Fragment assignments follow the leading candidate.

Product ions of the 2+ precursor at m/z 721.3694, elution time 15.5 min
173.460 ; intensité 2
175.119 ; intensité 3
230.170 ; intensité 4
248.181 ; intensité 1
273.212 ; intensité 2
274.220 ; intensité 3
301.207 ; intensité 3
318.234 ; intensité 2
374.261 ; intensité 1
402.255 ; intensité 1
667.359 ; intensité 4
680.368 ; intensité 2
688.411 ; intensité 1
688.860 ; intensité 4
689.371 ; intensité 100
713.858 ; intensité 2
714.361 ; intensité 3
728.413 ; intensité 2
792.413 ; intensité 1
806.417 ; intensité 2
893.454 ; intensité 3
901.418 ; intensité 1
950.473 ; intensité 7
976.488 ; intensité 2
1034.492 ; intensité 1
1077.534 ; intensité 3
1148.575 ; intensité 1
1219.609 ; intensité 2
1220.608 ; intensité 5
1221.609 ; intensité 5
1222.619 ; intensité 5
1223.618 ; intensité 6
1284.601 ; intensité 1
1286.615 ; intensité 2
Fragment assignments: [(175.12, "y1 +R"), (806.42, "y7"), (301.21, "b1 +[+229.1629]-A"), (402.26, "b2 +T"), (792.41, "b6"), (893.45, "b7 +T"), (1077.53, "y10-CH4SO"), (728.41, "b6-CH4SO"), (976.49, "b8-H2O"), (273.21, "a1"), (374.26, "a2"), (689.37, "prec-CH4SO++"), (230.17, "cleaved tag")]
ID: [+229.1629]-ATM[+15.9949]SGVTTC[+57.0215]LR
Probability correct: 85%
Molecular formula: C55[13C]4H105N16[15N]O20S2
Monoisotopic mass: 1440.7268 Da
Intensity explained: 67%
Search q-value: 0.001
Observed mass: 1440.724 Da
Peptide ends: one end was not made by the enzyme

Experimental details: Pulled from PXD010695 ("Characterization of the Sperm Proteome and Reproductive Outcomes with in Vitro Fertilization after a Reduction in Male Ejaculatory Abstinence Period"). The biological material was derived from Homo sapiens. Conditions of this sample: material: sperm from semen; clinical group: normal. The digestion used trypsin. Note that the data were acquired on Orbitrap Fusion with HCD fragmentation.